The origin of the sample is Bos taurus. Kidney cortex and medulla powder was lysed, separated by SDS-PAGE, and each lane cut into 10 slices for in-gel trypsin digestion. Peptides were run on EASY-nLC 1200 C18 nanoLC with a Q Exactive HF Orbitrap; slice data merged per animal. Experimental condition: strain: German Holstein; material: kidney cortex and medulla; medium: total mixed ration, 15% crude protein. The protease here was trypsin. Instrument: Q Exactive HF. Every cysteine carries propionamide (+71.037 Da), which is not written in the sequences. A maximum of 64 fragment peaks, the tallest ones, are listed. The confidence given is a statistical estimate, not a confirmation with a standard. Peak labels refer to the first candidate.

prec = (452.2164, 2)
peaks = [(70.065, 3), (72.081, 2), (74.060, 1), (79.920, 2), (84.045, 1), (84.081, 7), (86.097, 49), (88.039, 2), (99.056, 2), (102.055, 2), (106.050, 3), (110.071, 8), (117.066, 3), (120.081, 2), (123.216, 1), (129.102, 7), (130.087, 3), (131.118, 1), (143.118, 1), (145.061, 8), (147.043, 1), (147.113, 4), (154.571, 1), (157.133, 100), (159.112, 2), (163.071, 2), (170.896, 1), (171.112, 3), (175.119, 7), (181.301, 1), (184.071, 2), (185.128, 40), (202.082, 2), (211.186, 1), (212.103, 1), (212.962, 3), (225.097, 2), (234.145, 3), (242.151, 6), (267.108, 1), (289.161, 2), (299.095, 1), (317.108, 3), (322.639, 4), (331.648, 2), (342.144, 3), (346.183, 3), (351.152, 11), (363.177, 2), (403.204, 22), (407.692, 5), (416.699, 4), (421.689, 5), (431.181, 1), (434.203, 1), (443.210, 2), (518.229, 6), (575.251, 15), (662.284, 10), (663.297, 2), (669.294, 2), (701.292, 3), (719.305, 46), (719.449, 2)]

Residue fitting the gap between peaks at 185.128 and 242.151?
The two peaks differ by 57.023; this matches glycine (G), residue mass 57.021.

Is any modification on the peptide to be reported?
No, nothing to report.

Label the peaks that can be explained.
86.10  immonium L/I
88.04  immonium D
117.07  int GS-28
143.12  int LG-28
145.06  int GS
157.13  a2
171.11  int LG
175.12  y1
184.07  int GSG-18
185.13  b2
202.08  int GSG
242.15  b3
289.16  y3
317.11  int GSGD
322.64  y8-18(2+)
331.65  y8(2+)
346.18  y4
351.15  y9-18(2+)
403.20  y5
407.69  y10-18(2+)
416.70  y10(2+)
443.21  p-18(2+)
518.23  y6
575.25  y7
662.28  y8
701.29  y9-18
719.31  y9

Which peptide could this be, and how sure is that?
- ALGSGDGGGGR | 0.99

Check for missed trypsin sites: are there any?
Zero missed sites.

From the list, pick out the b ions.
b2 and b3.